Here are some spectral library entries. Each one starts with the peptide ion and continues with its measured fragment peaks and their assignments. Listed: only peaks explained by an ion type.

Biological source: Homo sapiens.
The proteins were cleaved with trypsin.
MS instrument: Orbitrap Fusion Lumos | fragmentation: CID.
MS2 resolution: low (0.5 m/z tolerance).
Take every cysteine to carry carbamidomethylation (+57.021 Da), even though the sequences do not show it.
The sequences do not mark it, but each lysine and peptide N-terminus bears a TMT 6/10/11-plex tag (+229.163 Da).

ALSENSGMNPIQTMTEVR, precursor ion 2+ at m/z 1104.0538
- "414.3","25" b2
- "415.3","9" b2 13C
- "501.3","18" b3
- "504.4","8" y4
- "602.4","14" a4
- "630.4","39" b4
- "631.4","17" b4 13C
- "635.4","12" y5
- "736.5","29" y6
- "737.4","17" y6 13C
- "744.5","35" b5
- "745.5","17" b5 13C
- "803.5","8" a6
- "814.6","8" b6-NH3
- "831.5","29" b6
- "832.6","13" b6 13C
- "846.5","8" y7-H2O
- "847.5","12" y7-NH3
- "864.5","34" y7
- "888.5","28" b7
- "889.6","20" b7 13C
- "977.5","7" y8
- "991.6","20" a8
- "1019.6","42" b8
- "1056.5","9" y9-H2O
- "1057.5","9" y9-NH3
- "1074.6","90" y9
- "1116.5","14" b9-NH3
- "1117.4","9" b9-NH3 13C
- "1133.6","100" b9
- "1171.7","11" y10-NH3
- "1188.7","43" y10
- "1230.6","9" b10
- "1319.7","8" y11
- "1343.7","30" b11
- "1376.7","26" y12
- "1446.8","7" y13-NH3
- "1463.7","26" y13
- "1471.8","24" b12
- "1555.8","9" b13-NH3
- "1577.8","26" y14
- "1689.9","9" y15-NH3
- "1690.8","8" y15-NH3 13C
- "1703.9","7" b14
- "1776.8","8" y16-NH3
- "1793.8","12" y16
- "1906.9","9" y17
- "1917.0","9" b16-NH3
- "1917.9","8" b16-NH3 13C
- "1934.1","9" b16
Assignment confidence: 99%

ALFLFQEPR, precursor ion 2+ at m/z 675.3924
- "272.2","47" y2
- "301.2","12" b1
- "386.4","3" a2
- "414.3","14" b2
- "529.4","4" y4
- "533.3","3" a3
- "561.4","37" b3
- "659.5","3" y5-NH3
- "666.5","8" precursor-H2O^2
- "789.5","13" y6
- "821.6","16" b5
- "822.6","1" b5 13C
- "921.7","3" a6
- "936.6","23" y7
- "937.5","2" y7 13C
- "949.7","21" b6
- "950.6","1" b6 13C
- "1049.7","22" y8
- "1050.7","9" y8 13C
- "1078.7","100" b7
Assignment confidence: 99%